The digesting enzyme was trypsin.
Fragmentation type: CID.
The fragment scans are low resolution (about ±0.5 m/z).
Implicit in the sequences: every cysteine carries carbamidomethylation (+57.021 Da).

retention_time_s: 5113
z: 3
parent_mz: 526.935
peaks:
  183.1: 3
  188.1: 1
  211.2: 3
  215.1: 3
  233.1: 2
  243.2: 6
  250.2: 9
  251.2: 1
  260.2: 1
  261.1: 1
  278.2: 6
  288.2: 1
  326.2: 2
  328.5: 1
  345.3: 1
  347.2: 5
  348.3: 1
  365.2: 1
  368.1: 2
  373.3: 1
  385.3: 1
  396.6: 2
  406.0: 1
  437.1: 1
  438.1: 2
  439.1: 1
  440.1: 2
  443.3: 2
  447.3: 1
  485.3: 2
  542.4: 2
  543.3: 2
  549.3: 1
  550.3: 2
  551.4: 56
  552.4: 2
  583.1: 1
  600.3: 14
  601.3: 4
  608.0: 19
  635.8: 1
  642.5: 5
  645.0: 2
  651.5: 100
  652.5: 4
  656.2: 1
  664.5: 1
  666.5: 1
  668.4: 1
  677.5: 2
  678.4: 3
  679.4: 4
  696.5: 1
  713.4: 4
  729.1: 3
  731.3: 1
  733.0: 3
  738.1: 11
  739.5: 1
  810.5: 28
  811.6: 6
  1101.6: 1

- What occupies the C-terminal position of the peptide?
  Residue: lysine (K).

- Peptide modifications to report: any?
  Modifications to report: none.

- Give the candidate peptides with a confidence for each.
  NYSLPSGGFIHSATK
Confidence: firm, 99%
Alternatives: n/a

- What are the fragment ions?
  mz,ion
250.2,a2
278.2,b2
347.2,b3-H2O
368.1,y11+++
543.3,y5
551.4,y11++
608.0,y12++
642.5,y13-H2O++
651.5,y13++
733.0,y14++

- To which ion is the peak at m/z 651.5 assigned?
  The ion at m/z 651.5 is y13++, corresponding to the last 13 residues (SLPSGGFIHSATK), charge 2+.

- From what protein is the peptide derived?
  Mannose-6-phosphate isomerase (B9G79_04660, A0A1Z3N617, Bdellovibrio bacteriovorus), residues 84 to 98.